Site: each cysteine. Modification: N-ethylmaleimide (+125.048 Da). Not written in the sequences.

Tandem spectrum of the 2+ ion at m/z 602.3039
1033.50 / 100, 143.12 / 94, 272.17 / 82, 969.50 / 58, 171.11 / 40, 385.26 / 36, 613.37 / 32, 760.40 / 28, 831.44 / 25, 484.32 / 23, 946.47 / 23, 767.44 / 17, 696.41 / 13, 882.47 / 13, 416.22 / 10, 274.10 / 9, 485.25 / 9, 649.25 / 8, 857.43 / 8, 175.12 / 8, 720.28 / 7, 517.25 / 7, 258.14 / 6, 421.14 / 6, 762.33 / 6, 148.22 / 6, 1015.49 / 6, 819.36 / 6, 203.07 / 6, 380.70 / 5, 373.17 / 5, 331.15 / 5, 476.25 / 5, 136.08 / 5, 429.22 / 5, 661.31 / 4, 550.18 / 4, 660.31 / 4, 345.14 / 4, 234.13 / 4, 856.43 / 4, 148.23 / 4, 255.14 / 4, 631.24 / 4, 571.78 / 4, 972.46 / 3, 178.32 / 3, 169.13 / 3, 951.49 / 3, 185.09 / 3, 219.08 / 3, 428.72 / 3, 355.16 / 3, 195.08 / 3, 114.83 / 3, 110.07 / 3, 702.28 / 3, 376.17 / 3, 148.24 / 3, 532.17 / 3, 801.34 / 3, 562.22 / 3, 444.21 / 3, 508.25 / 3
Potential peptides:
  AVSDAM(ox)EVIPR (99%)
Modifications: oxidation on M6; Calculated monoisotopic mass: 1202.5965 Da; Intensity explained: 85%; Bonds covered: 9 of 10; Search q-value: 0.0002; Observed mass: 1202.593 Da; Order taken from the database: A1-V2
Assigned peaks: y1 +R at 175.12; y2 +P at 272.17; y3 +I at 385.26; y4 +V at 484.32; y5 +E at 613.37; y6 +M(ox) at 760.40; y6^2 at 380.70; y7 +A at 831.44; y7^2 at 416.22; y8 +D at 946.47; y9 +S at 1033.50; y9^2 at 517.25; b2 +AV at 171.11; b3 +S at 258.14; b4 +D at 373.17; b5 +A at 444.21; b7 +M(ox)E at 720.28; b8 +V at 819.36; y2-NH3 at 255.14; y6-CH4SO at 696.41; y7-CH4SO at 767.44; y8-CH4SO at 882.47; y9-CH4SO at 969.50; y9-H2O at 1015.49; y9-CH4SO^2 at 485.25; y9-H2O^2 at 508.25; b4-H2O at 355.16; b7-H2O at 702.28; b8-H2O at 801.34; a2 at 143.12; internal SD at 203.07; internal AM(ox) at 219.08; internal SDA at 274.10; internal SDAM(ox) at 421.14

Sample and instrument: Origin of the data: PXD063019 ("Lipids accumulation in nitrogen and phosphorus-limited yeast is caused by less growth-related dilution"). Species listed for the study: Yarrowia lipolytica and Rhodotorula toruloides. Conditions of this sample: strain: IFO0880; material: cells; method: label-free data-dependent acquisition, Orbitrap Fusion Lumos. The protease used was trypsin. Fragmentation mode: HCD.